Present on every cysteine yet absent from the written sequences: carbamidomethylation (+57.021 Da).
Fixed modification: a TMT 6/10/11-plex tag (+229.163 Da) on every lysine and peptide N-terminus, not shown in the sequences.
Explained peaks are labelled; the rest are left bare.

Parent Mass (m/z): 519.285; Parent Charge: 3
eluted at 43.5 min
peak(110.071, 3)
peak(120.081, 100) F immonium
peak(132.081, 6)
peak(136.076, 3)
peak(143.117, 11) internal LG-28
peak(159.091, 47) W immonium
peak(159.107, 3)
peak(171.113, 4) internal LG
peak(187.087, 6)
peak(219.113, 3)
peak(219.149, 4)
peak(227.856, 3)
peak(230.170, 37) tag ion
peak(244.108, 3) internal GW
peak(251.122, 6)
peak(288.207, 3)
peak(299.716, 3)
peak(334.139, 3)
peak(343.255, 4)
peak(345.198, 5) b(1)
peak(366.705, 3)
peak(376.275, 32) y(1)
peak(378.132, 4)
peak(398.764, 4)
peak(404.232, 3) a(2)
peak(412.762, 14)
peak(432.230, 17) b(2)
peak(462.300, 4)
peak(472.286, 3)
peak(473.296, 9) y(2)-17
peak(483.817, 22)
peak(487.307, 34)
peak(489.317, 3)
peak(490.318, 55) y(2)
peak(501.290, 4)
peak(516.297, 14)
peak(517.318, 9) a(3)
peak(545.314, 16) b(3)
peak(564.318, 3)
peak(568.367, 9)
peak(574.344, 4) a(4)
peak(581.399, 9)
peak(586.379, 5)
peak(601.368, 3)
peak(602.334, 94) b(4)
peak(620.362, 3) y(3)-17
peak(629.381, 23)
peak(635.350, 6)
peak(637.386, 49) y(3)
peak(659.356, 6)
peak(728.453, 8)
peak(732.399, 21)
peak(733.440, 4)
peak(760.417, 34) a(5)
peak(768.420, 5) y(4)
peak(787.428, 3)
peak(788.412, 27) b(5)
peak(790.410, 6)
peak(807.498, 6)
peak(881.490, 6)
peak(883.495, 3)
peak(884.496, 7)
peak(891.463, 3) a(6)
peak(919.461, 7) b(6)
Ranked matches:
- DSLGWMFNK (near certain, 99%)
Molecular formula: C66[13C]8H112N14[15N]2O18S
Calculated mass: 1554.8270 Da
Share of listed intensity explained: 66%
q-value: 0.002
Protein match: Testican-1 (SPOCK1, Q08629)
Species: Homo sapiens
Observed mass: 1554.833 Da

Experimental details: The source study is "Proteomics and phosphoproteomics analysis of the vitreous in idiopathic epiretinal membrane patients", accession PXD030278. The biological source of the sample is Homo sapiens. Conditions of this sample: material: vitreous humor. The proteins were cleaved with trypsin. Fragmentation: HCD; instrument: Orbitrap Exploris 480.